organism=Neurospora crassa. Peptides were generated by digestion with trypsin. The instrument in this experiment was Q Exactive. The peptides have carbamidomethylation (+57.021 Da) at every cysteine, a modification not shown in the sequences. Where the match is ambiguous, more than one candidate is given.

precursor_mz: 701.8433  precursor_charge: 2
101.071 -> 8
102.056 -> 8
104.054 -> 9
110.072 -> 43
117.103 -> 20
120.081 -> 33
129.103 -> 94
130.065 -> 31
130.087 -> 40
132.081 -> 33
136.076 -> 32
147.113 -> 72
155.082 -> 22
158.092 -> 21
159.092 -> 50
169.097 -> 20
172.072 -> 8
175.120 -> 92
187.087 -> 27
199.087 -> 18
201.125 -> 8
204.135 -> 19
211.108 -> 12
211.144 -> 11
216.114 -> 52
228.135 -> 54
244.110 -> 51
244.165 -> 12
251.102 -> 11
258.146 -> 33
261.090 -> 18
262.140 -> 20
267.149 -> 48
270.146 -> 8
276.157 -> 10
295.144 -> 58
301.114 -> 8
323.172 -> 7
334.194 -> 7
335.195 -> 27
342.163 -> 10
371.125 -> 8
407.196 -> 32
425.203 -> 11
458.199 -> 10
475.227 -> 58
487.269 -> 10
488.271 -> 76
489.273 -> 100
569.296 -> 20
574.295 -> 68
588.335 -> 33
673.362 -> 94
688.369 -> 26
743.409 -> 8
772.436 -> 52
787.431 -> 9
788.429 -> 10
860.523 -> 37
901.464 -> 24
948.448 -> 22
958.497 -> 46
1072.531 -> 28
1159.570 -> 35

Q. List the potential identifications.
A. GWSNGEVVVGNER
Estimated probability: 99%

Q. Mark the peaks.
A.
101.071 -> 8 none
102.056 -> 8 E immonium
104.054 -> 9 none
110.072 -> 43 none
117.103 -> 20 none
120.081 -> 33 none
129.103 -> 94 none
130.065 -> 31 none
130.087 -> 40 none
132.081 -> 33 none
136.076 -> 32 none
147.113 -> 72 none
155.082 -> 22 none
158.092 -> 21 y1-17
159.092 -> 50 W immonium
169.097 -> 20 none
172.072 -> 8 none
175.120 -> 92 y1
187.087 -> 27 none
199.087 -> 18 none
201.125 -> 8 none
204.135 -> 19 none
211.108 -> 12 none
211.144 -> 11 none
216.114 -> 52 a2
228.135 -> 54 none
244.110 -> 51 b2
244.165 -> 12 none
251.102 -> 11 none
258.146 -> 33 none
261.090 -> 18 none
262.140 -> 20 none
267.149 -> 48 none
270.146 -> 8 none
276.157 -> 10 none
295.144 -> 58 none
301.114 -> 8 internal NGE
323.172 -> 7 none
334.194 -> 7 none
335.195 -> 27 none
342.163 -> 10 none
371.125 -> 8 none
407.196 -> 32 none
425.203 -> 11 none
458.199 -> 10 y4-17
475.227 -> 58 y4
487.269 -> 10 none
488.271 -> 76 none
489.273 -> 100 none
569.296 -> 20 none
574.295 -> 68 y5
588.335 -> 33 none
673.362 -> 94 y6
688.369 -> 26 none
743.409 -> 8 none
772.436 -> 52 y7
787.431 -> 9 none
788.429 -> 10 none
860.523 -> 37 none
901.464 -> 24 y8
948.448 -> 22 none
958.497 -> 46 y9
1072.531 -> 28 y10
1159.570 -> 35 y11

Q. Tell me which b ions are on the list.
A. b2.